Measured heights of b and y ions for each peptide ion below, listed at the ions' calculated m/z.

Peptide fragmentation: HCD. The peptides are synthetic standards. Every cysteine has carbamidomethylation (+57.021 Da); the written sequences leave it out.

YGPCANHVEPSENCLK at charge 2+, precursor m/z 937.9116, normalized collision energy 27
147.113|4.5 y(1)
260.197|10.7 y(2)
420.228|10.9 y(3)
478.175|3.1 b(4)
534.270|21.5 y(4)
549.213|4.4 b(5)
699.328|4.6 y(12)²⁺
728.302|9.8 b(13)²⁺
800.314|31.1 b(7)
808.317|31.8 b(14)²⁺
827.869|85.5 y(14)²⁺
847.398|99.4 y(7)
856.380|42.3 y(15)²⁺
864.859|10.5 b(15)²⁺
899.383|44.1 b(8)
976.440|46.2 y(8)
1028.425|100.0 b(9)
1075.509|33.7 y(9)
1212.568|28.6 y(10)
1326.611|23.1 y(11)
1341.553|12.0 b(12)
1397.648|12.1 y(12)
1455.596|5.3 b(13)
1615.626|4.0 b(14)

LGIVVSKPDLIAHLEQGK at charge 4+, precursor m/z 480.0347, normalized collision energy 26
147.113|3.6 y(1)
171.113|16.2 b(2)
204.134|1.2 y(2)
284.197|10.4 b(3)
332.193|1.8 y(3)
356.193|5.2 y(6)²⁺
383.265|2.7 b(4)
391.711|4.1 y(7)²⁺
407.559|3.9 y(11)³⁺
450.258|2.6 y(12)³⁺
461.235|5.4 y(4)
479.268|12.6 y(13)³⁺
482.334|1.4 b(5)
504.795|5.1 y(9)²⁺
512.291|54.2 y(14)³⁺
545.314|93.7 y(15)³⁺
562.309|1.5 y(10)²⁺
574.320|5.1 y(5)
583.009|24.7 y(16)³⁺
602.016|100.0 y(17)³⁺
610.835|29.4 y(11)²⁺
674.883|3.2 y(12)²⁺
711.378|5.0 y(6)
718.399|22.6 y(13)²⁺
767.933|15.5 y(14)²⁺
782.416|5.6 y(7)
817.467|8.6 y(15)²⁺
1220.663|1.6 y(11)

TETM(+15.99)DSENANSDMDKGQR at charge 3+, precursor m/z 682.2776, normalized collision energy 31
231.098|34.6 b(2)
332.145|11.5 b(3)
360.199|12.2 y(3)
488.294|9.6 y(4)
618.275|9.9 y(11)²⁺
682.797|100.0 y(12)²⁺
726.313|11.8 y(13)²⁺
783.826|23.3 y(14)²⁺
857.344|16.0 y(15)²⁺
907.868|43.7 y(16)²⁺
972.389|7.3 y(17)²⁺

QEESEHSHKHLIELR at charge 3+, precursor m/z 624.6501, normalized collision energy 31
175.119|27.1 y(1)
258.108|23.1 b(2)
288.203|92.1 y(2)
387.151|5.7 b(3)
390.740|73.2 y(6)²⁺
417.246|17.5 y(3)
454.787|18.0 y(7)²⁺
474.183|3.6 b(4)
523.317|20.6 y(8)²⁺
530.330|66.4 y(4)
566.833|31.3 y(9)²⁺
635.362|42.8 y(10)²⁺
643.414|100.0 y(5)
699.884|9.3 y(11)²⁺
743.400|50.0 y(12)²⁺
780.473|93.7 y(6)
792.874|3.4 b(13)²⁺
807.921|69.6 y(13)²⁺
872.442|18.3 y(14)²⁺
908.568|22.0 y(7)
964.375|8.0 b(8)
1045.626|9.8 y(8)
1132.659|6.6 y(9)

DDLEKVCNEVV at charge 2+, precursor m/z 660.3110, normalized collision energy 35
118.086|53.5 y(1)
217.155|74.3 y(2)
231.061|100.0 b(2)
344.145|60.6 b(3)
473.188|53.0 b(4)
487.716|3.4 b(8)²⁺
552.237|31.7 b(9)²⁺
601.283|21.7 b(5)
700.351|70.4 b(6)
847.434|11.5 y(7)
860.382|45.0 b(7)
974.425|40.3 b(8)
976.477|8.8 y(8)
1103.467|54.9 b(9)

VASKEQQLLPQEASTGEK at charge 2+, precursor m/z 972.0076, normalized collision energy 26
147.113|1.5 y(1)
171.113|1.1 b(2)
258.145|1.6 b(3)
276.155|0.9 y(2)
333.177|3.9 y(3)
386.240|3.4 b(4)
434.225|4.6 y(4)
515.282|8.4 b(5)
521.257|6.5 y(5)
592.294|7.9 y(6)
643.341|7.3 b(6)
711.883|0.5 b(13)²⁺
721.336|5.1 y(7)
771.400|7.9 b(7)
834.434|0.6 b(16)²⁺
843.439|7.3 y(15)²⁺
849.395|1.1 y(8)
884.484|16.7 b(8)
886.955|13.8 y(16)²⁺
898.955|0.9 b(17)²⁺
922.473|2.7 y(17)²⁺
946.448|100.0 y(9)
997.568|50.7 b(9)
1059.532|29.0 y(10)
1094.620|0.7 b(10)
1172.616|12.7 y(11)
1222.679|1.7 b(11)
1300.674|6.9 y(12)
1351.722|2.1 b(12)
1422.759|2.5 b(13)
1428.733|6.4 y(13)
1509.791|1.3 b(14)
1557.776|7.4 y(14)
1610.838|0.6 b(15)
1796.902|0.5 b(17)

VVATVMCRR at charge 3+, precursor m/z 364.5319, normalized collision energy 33
175.119|91.1 y(1)
199.144|10.9 b(2)
311.649|3.6 y(4)²⁺
361.183|7.6 y(5)²⁺
411.707|15.1 y(6)²⁺
447.226|100.0 y(7)²⁺
491.251|3.5 y(3)
496.760|37.6 y(8)²⁺
622.291|4.8 y(4)
721.360|3.7 y(5)

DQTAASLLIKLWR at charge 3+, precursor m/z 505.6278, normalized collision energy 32
175.119|17.2 y(1)
244.093|78.4 b(2)
301.692|10.6 y(4)²⁺
345.140|10.7 b(3)
358.234|10.2 y(5)²⁺
361.198|22.4 y(2)
414.776|24.4 y(6)²⁺
471.318|24.8 y(7)²⁺
474.282|54.8 y(3)
514.834|64.7 y(8)²⁺
521.301|2.6 b(10)²⁺
550.353|92.5 y(9)²⁺
585.872|86.3 y(10)²⁺
602.377|87.9 y(4)
636.395|100.0 y(11)²⁺
715.461|88.6 y(5)
828.545|69.2 y(6)
941.629|21.6 y(7)
1028.661|28.1 y(8)
1099.699|19.8 y(9)
1170.736|1.2 y(10)

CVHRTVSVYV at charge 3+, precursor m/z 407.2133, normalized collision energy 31
118.086|77.8 y(1)
260.106|8.8 b(2)
277.137|6.4 b(4)²⁺
281.150|16.9 y(2)
327.661|33.6 b(5)²⁺
377.195|35.8 b(6)²⁺
397.165|7.0 b(3)
420.711|100.0 b(7)²⁺
470.245|13.7 b(8)²⁺
654.314|8.1 b(5)
753.382|7.7 b(6)
840.414|40.3 b(7)
939.483|32.9 b(8)

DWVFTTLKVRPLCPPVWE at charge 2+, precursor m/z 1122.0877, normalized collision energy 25
302.114|39.9 b(2)
334.140|7.0 y(2)
401.182|33.8 b(3)
530.261|5.7 y(4)
548.250|5.9 b(4)
627.314|100.0 y(5)
649.298|6.4 b(5)
750.346|5.8 b(6)
787.344|9.0 y(6)
808.935|5.5 b(13)²⁺
848.466|9.1 y(14)²⁺
863.430|5.2 b(7)
905.987|4.3 b(15)²⁺
922.000|13.4 y(15)²⁺
955.521|43.7 b(16)²⁺
971.535|3.8 y(16)²⁺
991.525|2.8 b(8)
997.481|16.9 y(8)
1048.561|27.1 b(17)²⁺
1064.574|16.7 y(17)²⁺
1090.593|19.2 b(9)
1153.582|33.6 y(9)
1246.694|20.0 b(10)
1252.651|31.2 y(10)
1380.746|26.4 y(11)
1456.831|7.6 b(12)
1493.830|10.7 y(12)
1594.877|10.8 y(13)
1616.862|14.7 b(13)
1695.925|12.7 y(14)
1842.994|8.3 y(15)